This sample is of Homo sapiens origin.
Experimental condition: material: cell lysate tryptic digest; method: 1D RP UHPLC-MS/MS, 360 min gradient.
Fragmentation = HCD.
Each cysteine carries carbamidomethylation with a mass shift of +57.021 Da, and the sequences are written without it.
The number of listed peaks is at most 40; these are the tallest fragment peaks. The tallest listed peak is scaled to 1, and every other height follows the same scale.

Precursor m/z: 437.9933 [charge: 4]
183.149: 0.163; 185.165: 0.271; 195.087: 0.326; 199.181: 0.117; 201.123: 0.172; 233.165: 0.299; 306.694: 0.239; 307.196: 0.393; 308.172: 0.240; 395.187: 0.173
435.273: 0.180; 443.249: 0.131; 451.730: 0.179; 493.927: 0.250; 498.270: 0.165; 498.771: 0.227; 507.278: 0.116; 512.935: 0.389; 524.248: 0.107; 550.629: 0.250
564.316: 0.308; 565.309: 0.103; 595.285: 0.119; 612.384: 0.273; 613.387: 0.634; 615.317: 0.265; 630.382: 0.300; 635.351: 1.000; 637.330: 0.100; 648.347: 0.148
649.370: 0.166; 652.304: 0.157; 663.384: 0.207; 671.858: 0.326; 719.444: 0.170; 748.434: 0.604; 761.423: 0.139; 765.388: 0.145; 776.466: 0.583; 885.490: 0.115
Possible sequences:
1. VIGHLTDQHLAEFLR	99%
Formula: C79H125N23O22
Calculated mass: 1747.9370 Da
Precursor mass error: +4.1 ppm
Matched intensity: 50%
Protein: N-terminal Xaa-Pro-Lys N-methyltransferase 1 (NTMT1, Q9BV86)
Taxon: Homo sapiens
Observed mass: 1747.944 Da
Peak labels:
183.149: 0.163 [?]; 185.165: 0.271 [a2]; 195.087: 0.326 [int. GH]; 199.181: 0.117 [?]; 201.123: 0.172 [?]; 233.165: 0.299 [?]; 306.694: 0.239 [?]; 307.196: 0.393 [?]; 308.172: 0.240 [int. IGH]; 395.187: 0.173 [?]
435.273: 0.180 [y3]; 443.249: 0.131 [y7^2]; 451.730: 0.179 [?]; 493.927: 0.250 [y12^3]; 498.270: 0.165 [y8-H2O^2]; 498.771: 0.227 [y8-NH3^2]; 507.278: 0.116 [y8^2]; 512.935: 0.389 [y13^3]; 524.248: 0.107 [?]; 550.629: 0.250 [y14^3]
564.316: 0.308 [y4]; 565.309: 0.103 [?]; 595.285: 0.119 [?]; 612.384: 0.273 [?]; 613.387: 0.634 [?]; 615.317: 0.265 [y10^2]; 630.382: 0.300 [?]; 635.351: 1.000 [y5]; 637.330: 0.100 [?]; 648.347: 0.148 [?]
649.370: 0.166 [?]; 652.304: 0.157 [?]; 663.384: 0.207 [?]; 671.858: 0.326 [y11^2]; 719.444: 0.170 [?]; 748.434: 0.604 [y6]; 761.423: 0.139 [?]; 765.388: 0.145 [?]; 776.466: 0.583 [?]; 885.490: 0.115 [y7]